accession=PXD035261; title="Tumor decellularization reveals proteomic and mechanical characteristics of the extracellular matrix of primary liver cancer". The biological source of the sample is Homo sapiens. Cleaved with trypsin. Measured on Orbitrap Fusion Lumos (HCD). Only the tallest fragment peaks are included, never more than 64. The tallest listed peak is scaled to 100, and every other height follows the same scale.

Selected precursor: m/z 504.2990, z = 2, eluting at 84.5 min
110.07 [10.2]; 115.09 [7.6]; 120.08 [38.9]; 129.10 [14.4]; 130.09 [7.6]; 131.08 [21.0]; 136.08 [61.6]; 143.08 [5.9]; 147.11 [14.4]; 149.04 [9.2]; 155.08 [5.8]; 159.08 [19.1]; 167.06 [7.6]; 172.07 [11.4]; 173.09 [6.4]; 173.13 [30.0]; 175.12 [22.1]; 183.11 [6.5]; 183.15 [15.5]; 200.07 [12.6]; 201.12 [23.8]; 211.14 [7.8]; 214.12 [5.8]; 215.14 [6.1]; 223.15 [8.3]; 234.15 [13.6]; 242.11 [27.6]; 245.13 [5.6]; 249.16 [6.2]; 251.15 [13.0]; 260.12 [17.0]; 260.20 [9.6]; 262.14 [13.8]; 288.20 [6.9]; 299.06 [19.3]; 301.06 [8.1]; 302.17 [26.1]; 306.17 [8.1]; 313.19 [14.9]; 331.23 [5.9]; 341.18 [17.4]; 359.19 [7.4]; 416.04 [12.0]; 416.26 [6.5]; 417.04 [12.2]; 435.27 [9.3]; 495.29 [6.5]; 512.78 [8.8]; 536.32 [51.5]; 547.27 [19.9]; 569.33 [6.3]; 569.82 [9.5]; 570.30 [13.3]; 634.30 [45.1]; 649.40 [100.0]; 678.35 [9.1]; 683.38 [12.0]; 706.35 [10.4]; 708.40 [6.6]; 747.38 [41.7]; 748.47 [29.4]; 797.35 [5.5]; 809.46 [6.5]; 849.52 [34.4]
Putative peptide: SATVLTFLR
Reliability: secure
Runners-up: none in contention
Modifications: none
Chemical formula: C46H78N12O13
Theoretical neutral mass: 1006.5811 Da
Precursor mass error: +2.3 ppm
Backbone bonds with an ion: 7 of 8
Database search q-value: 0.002
Source protein: Long-chain-fatty-acid--CoA ligase 1 (ACSL1, P33121)
Location: 439-447
Organism: Homo sapiens
Fragment assignments: 120.08 -> imm. F, 131.08 -> a2, 159.08 -> b2, 175.12 -> y1, 242.11 -> b3-H2O, 260.12 -> b3, 288.20 -> y2, 341.18 -> b4-H2O, 359.19 -> b4, 416.26 -> y7-H2O^2+, 435.27 -> y3, 495.29 -> precursor-H2O^2+, 536.32 -> y4, 649.40 -> y5, 748.47 -> y6, 849.52 -> y7